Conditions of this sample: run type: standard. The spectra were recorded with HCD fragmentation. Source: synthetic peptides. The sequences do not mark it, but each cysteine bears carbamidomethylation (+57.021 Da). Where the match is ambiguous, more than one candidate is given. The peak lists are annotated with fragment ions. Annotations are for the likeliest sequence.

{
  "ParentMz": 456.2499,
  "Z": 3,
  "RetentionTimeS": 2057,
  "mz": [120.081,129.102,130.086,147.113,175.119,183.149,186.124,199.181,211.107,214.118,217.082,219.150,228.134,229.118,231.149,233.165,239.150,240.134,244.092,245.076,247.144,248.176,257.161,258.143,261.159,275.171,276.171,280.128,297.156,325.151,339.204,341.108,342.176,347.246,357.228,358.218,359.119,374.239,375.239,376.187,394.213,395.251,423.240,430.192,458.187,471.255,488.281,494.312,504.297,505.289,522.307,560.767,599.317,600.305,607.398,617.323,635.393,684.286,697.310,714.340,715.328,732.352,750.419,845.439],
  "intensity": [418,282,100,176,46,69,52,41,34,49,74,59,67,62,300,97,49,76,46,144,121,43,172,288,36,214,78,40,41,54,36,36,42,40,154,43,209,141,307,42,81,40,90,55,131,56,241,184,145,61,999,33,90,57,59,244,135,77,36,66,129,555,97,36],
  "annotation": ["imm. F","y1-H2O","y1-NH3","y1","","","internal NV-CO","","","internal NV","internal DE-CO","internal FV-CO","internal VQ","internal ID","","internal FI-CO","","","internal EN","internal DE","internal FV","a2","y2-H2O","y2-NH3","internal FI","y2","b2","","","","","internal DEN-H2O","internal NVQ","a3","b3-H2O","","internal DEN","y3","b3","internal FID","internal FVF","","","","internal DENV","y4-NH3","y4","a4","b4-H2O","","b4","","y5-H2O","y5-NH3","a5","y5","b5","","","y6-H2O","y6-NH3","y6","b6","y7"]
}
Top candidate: KFVFIDENVQK, 99%
Elemental formula: C64H99N15O18 | Mass error: -1.0 ppm | Intensity explained: 85% | Precursor neutral mass: 1365.728 Da | Order not shown by the fragments: K1-F2